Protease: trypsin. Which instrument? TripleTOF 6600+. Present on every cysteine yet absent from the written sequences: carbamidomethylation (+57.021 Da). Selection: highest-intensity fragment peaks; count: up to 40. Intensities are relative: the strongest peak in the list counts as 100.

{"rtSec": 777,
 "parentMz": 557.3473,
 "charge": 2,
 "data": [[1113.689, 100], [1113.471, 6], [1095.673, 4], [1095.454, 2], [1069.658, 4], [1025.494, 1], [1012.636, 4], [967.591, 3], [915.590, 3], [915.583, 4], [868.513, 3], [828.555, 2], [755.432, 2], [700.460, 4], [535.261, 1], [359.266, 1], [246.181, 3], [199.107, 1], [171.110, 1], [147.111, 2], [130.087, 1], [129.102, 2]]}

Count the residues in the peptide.
Residue count: 10.

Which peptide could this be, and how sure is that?
TPSKLEVIVK
Confidence: 99%

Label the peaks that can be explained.
1113.69 = parent; 1012.64 = y9; 700.46 = y6; 868.51 = b8; 915.59 = y8; 246.18 = y2; 967.59 = b9; 147.11 = y1; 755.43 = b7; 828.56 = y7; 129.10 = y1-H2O; 199.11 = b2; 171.11 = a2; 130.09 = y1-NH3; 359.27 = y3

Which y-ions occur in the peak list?
y1, y2, y3, y6, y7, y8 and y9.

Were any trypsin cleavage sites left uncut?
Total missed: 1 (after K4).

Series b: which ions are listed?
b2, b7, b8 and b9.